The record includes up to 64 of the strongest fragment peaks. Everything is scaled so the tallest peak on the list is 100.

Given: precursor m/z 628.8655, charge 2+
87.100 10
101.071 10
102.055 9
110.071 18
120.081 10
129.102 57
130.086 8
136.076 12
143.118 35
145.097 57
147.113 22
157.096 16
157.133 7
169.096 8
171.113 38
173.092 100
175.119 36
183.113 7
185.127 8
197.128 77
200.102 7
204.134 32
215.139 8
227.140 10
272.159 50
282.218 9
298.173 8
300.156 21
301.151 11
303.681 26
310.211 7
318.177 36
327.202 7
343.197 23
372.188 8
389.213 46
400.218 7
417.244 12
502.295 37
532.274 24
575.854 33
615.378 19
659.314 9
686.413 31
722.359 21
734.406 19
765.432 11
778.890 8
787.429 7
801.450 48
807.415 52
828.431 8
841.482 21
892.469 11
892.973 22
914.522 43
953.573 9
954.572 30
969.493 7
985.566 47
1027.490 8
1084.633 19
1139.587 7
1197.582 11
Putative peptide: TAVALDAIINQK (confidence 99%)
PTMs: none | Chemical formula: C55H97N15O18 | Explained intensity: 45% | Cleavages seen: 9 of 11 | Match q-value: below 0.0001 | Residues the ladder does not order: T1-A2, N10-Q11
Fragment matches:
  147.113 y1
  389.213 y3
  502.295 y4
  615.378 y5
  686.413 y6
  801.450 y7
  914.522 y8
  985.566 y9
  1084.633 y10
  173.092 b2
  272.159 b3
  343.197 b4
  129.102 y1-H2O
  130.086 y1-NH3
  372.188 y3-NH3
  145.097 a2
  300.156 ALD internal
  101.071 immonium Q

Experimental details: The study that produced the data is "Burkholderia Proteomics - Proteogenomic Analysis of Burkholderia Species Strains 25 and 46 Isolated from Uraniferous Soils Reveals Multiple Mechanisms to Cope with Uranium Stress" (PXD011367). The origin of the sample is Burkholderia sp. H5.7(2011). The sample: strain: SRS-46; genome: SAMN08567954; material: cells; treatment: uranyl nitrate; dose: 1000 µM uranium; time: 1 day; medium: 4 M medium with 0.04% yeast extract. Proteins were digested with trypsin. The spectra were recorded on Q Exactive.